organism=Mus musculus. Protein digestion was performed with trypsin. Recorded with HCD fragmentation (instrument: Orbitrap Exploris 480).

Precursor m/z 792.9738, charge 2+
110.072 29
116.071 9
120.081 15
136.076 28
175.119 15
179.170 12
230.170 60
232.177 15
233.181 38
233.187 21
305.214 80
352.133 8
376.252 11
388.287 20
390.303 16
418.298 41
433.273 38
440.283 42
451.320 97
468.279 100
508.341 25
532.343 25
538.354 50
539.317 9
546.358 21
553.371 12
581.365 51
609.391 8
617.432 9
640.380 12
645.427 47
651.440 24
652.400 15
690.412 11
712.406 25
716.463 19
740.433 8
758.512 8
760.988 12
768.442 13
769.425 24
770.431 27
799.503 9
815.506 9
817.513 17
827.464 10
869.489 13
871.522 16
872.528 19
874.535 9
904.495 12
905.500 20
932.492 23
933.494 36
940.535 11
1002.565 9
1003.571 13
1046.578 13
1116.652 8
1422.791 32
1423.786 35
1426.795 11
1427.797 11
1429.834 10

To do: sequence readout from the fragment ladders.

Precursor m/z 792.9738 at 2+ works out to 1583.933 Da neutral mass.

From a start of water plus a proton (19.018), the y ions read from the C-terminal end:
y1 451.320: +432.302 = K(+304.21)
y3 768.442: +317.122 = perhaps M + W (order unknown)
y4 869.489: +101.047 = T
y5 940.535: +71.046 = A
The gap from the last y ion to the whole peptide (MH+) is 644.41, which corresponds to a gap of unknown composition

For the b series, read from the N-terminus and start from a proton (1.007):
b1 433.273: +432.266 = Q with the terminal +304.21
b2 532.343: +99.070 = V
b3 645.427: +113.084 = L/I
b4 716.463: +71.036 = A
b5 817.513: +101.050 = T
The gap from the last b ion to the whole peptide (MH+, less water) is 749.42, which corresponds to a gap of unknown composition

These singly charged ions give only part of the sequence: [TMTpro]-QVLAT[gap 317.122]K[TMTpro]. Each L may be isoleucine.

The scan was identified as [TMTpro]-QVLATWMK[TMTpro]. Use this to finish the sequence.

317.122 Da is WM, whose residues add up to 317.120.
Peptide mass: 1583.935 Da (calculated).

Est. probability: 99%
Marked peaks: 451.320: y(1) +K[TMTpro], 768.442: y(3) +WM, 869.489: y(4) +T, 940.535: y(5) +A, 433.273: b(1) +[TMTpro]-Q, 532.343: b(2) +V, 645.427: b(3) +L, 716.463: b(4) +A, 817.513: b(5) +T, 799.503: b(5)-18, 617.432: a(3), 305.214: cleaved tag
Apparently also in the isolation window: [TMTpro]-YIMGYISK[TMTpro], 2+, precursor 791.97. Ions: 538.354: y(2), 581.365: b(2), 651.440: y(3), 712.406: b(3), 769.425: b(4), 871.522: y(5), 932.492: b(5), 1002.565: y(6)